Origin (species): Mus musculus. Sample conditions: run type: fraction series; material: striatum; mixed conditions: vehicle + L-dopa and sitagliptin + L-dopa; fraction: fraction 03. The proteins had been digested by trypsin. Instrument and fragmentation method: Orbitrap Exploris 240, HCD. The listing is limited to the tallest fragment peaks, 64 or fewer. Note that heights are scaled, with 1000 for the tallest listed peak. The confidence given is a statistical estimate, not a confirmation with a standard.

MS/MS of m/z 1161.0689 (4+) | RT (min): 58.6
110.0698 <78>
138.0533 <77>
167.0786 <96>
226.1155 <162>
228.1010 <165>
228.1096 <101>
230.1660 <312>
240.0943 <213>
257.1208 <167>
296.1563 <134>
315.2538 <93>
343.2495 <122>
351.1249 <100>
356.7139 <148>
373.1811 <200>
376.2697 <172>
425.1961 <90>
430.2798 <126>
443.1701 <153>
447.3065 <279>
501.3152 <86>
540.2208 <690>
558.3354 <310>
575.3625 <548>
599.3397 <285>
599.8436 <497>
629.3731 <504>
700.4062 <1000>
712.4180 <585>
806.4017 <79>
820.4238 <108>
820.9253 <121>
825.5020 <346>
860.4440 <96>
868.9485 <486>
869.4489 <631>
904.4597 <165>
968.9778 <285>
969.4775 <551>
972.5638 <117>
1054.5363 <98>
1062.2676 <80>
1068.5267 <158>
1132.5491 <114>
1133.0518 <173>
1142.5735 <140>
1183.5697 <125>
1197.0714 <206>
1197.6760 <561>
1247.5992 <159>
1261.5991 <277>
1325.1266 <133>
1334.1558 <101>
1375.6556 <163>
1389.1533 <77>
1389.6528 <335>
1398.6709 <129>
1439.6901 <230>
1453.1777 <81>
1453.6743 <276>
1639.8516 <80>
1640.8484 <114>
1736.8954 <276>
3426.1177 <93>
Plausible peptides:
- (+229.16)-LSAGAAPSEESPERPVEPTEEQQQQPPTEDPQFLHQAK(+229.16), probability 99%
Modifications: a TMT 6/10/11-plex tag on the N-terminus and a TMT 6/10/11-plex tag on K38
Formula: C195[13C]8H316N52[15N]2O70
Mass error: -12.3 ppm
Matched intensity: 76%
Cleavages seen: 23 of 37
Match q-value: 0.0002
Order taken from the database: P7-E10, S11-R14, P15-V16, P18-E20, P27-D30, P31-Q32
Fragment annotation: imm. H at 110.07 | internal QP at 226.12 | whole tag at 230.17 | internal QQ at 257.12 | internal PPT at 296.16 | a1 at 315.25 | b1 at 343.25 | y4^2+ at 356.71 | internal PQF at 373.18 | y1 at 376.27 | internal PPTE at 425.20 | b2 at 430.28 | internal PSEE at 443.17 | y2 at 447.31 | b3 at 501.32 | internal PPTED at 540.22 | b4 at 558.34 | y3 at 575.36 | y8^2+ at 599.34 | b5 at 629.37 | b6 at 700.41 | y4 at 712.42 | b14^2+ at 806.40 | y12^2+ at 820.42 | y12^2+ isotope at 820.93 | y5 at 825.50 | y13-NH3^2+ at 860.44 | y13^2+ at 868.95 | y13^2+ isotope at 869.45 | b16^2+ at 904.46 | b17^2+ at 968.98 | b17^2+ isotope at 969.48 | y6 at 972.56 | b20^2+ at 1132.55 | b20^2+ isotope at 1133.05 | b10 at 1142.57 | b21^2+ at 1197.07 | y8 at 1197.68 | b23^2+ at 1325.13 | b24^2+ at 1389.15 | b25^2+ at 1453.18 | y12 at 1639.85 | y12 isotope at 1640.85 | y13 at 1736.90